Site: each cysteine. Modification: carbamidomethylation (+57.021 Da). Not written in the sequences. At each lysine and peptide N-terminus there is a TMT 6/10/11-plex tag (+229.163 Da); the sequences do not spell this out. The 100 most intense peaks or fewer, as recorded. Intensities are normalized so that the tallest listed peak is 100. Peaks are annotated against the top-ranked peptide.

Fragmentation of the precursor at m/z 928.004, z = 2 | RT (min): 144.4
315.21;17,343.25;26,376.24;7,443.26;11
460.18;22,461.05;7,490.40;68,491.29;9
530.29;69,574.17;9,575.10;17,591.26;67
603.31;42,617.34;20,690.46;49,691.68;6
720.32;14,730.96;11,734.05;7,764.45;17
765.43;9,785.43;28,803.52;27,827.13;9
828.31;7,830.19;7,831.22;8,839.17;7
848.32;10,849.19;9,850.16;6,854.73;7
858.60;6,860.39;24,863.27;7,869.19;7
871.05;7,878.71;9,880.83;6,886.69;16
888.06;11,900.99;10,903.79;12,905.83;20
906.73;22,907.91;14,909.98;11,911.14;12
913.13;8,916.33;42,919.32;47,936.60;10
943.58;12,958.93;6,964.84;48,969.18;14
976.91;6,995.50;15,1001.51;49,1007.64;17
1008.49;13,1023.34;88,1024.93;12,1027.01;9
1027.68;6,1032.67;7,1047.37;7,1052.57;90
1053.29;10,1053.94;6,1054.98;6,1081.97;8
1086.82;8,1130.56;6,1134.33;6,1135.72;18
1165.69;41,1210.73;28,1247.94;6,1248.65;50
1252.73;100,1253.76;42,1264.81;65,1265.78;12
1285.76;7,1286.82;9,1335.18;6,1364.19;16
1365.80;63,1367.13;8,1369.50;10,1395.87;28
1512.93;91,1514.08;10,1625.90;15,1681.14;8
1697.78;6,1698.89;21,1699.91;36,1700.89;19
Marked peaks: 460.18: y4, 591.26: y5, 720.32: y6, 848.32: y7, 995.50: y8, 1052.57: y9, 1165.69: y10, 1252.73: y11, 1365.80: y12, 1512.93: y13, 343.25: b1, 490.40: b2, 603.31: b3, 690.46: b4, 803.52: b5, 860.39: b6, 1007.64: b7, 1135.72: b8, 1264.81: b9, 1395.87: b10, 1681.14: b13, 443.26: y4-NH3, 785.43: b5-H2O, 1247.94: b9-NH3, 315.21: a1, 919.32: parent-H2O++, 461.05: y4 isotope, 491.29: b2 isotope, 1008.49: b7 isotope, 1253.76: y11 isotope, 1265.78: b9 isotope, 1514.08: y13 isotope
Match: IFISLGFQEMPTSR
Assignment confidence: 99%
Modifications: only the fixed ones; Share of listed intensity explained: 52%; Backbone bonds with an ion: 11 of 13

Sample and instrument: Material from Paratrimastix pyriformis was analysed. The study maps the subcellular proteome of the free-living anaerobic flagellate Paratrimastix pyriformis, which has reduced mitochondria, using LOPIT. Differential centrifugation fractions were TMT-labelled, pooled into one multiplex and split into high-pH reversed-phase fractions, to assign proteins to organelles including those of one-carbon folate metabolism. Sample conditions: material: cells; tmt channels: differential centrifugation subcellular fractions (LOPIT). Digested with trypsin. Which instrument and fragmentation? Orbitrap Fusion and CID. Fragment tolerance: 0.5 m/z.